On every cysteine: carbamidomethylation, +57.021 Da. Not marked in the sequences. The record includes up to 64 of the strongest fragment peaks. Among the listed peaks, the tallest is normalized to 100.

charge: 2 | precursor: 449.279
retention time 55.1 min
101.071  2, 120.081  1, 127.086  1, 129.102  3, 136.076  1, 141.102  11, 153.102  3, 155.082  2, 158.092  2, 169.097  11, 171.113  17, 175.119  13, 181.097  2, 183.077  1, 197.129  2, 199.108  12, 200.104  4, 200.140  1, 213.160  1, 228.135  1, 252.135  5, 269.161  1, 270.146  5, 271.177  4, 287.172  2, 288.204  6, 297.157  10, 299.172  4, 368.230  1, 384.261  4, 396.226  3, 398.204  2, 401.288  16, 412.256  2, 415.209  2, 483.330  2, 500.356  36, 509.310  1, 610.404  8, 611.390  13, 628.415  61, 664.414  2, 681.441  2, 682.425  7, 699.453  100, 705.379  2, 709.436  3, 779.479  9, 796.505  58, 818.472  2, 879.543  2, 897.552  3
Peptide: TPAQVLLR
Reliability: 99%
Mods: none
Monoisotopic mass: 896.5444 Da
Bond coverage: 7 of 7
Precursor neutral mass: 896.543 Da
Residues the ladder does not order: none
Fragment matches: 175.12 [y1 +R], 288.20 [y2 +L], 401.29 [y3 +L], 500.36 [y4 +V], 628.42 [y5 +Q], 699.45 [y6 +A], 796.51 [y7 +P], 199.11 [b2 +TP], 270.15 [b3 +A], 398.20 [b4 +Q], 158.09 [y1-NH3], 271.18 [y2-NH3], 384.26 [y3-NH3], 483.33 [y4-NH3], 611.39 [y5-NH3], 682.43 [y6-NH3], 779.48 [y7-NH3], 181.10 [b2-H2O], 252.14 [b3-H2O], 171.11 [a2], 897.55 [p], 141.10 [internal PA-CO], 169.10 [internal PA], 200.10 [internal AQ], 200.14 [internal QV-CO], 213.16 [internal VL], 228.14 [internal QV], 297.16 [internal PAQ], 299.17 [internal AQV], 396.23 [internal PAQV], 412.26 [internal AQVL], 509.31 [internal PAQVL], 101.07 [imm Q]

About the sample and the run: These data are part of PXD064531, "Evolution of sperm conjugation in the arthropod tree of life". Conditions of this sample: organism: Cuerna striata; material: spermatostyles (pooled from several males); extract: SDS-PAGE gel slice, in-gel tryptic digest; fraction: gel slice 2. Protease for the digest: trypsin. Instrument: Orbitrap Fusion Lumos.